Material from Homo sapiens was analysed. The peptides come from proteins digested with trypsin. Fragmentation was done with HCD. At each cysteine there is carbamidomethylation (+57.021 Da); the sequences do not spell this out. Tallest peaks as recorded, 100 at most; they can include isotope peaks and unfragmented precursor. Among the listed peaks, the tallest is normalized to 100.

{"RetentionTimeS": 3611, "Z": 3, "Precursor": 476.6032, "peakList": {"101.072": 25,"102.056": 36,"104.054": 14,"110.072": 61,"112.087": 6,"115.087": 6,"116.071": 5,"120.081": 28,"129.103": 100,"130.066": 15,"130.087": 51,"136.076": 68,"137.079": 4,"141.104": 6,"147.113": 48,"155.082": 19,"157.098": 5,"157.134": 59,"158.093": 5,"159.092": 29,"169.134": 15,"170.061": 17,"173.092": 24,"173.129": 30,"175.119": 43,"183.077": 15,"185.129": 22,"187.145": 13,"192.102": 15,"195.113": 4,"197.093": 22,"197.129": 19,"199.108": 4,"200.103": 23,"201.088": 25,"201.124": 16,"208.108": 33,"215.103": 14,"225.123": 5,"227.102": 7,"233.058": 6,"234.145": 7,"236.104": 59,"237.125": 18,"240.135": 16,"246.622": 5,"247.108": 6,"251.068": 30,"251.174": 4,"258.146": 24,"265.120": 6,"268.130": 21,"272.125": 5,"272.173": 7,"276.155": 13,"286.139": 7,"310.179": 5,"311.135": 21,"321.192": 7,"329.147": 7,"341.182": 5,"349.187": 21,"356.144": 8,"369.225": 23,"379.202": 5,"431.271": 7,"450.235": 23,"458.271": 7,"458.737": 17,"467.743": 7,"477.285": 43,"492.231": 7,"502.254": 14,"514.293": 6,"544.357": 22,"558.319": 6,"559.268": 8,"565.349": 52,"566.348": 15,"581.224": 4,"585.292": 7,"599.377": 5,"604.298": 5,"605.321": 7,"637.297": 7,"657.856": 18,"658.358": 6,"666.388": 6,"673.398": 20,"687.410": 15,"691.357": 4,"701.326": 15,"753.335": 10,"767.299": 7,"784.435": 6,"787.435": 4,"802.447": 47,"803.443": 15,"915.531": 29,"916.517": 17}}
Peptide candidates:
#1 LAEAQIEELRQK 85%
PTMs: none | Formula: C61H106N18O21 | Intensity explained: 32%
Peak labels:
- y1-H2O, 129.103
- a2, 157.134
- y1-NH3, 130.087
- y1, 147.113
- y6, 802.447
- Imm-E, 102.056
- y7, 915.531
- Imm-Q, 101.072
- y2-NH3, 258.146
- y4, 544.357
- b2, 185.129
- internal EAQ-H2O, 311.135
- y5, 673.398
- y11++, 657.856
- internal EAQ, 329.147
- y7++, 458.271
- y3, 431.271
- Imm-R-NH3, 112.087
- y6-H2O, 784.435
- y11++ 13C, 658.358
- internal AEA, 272.125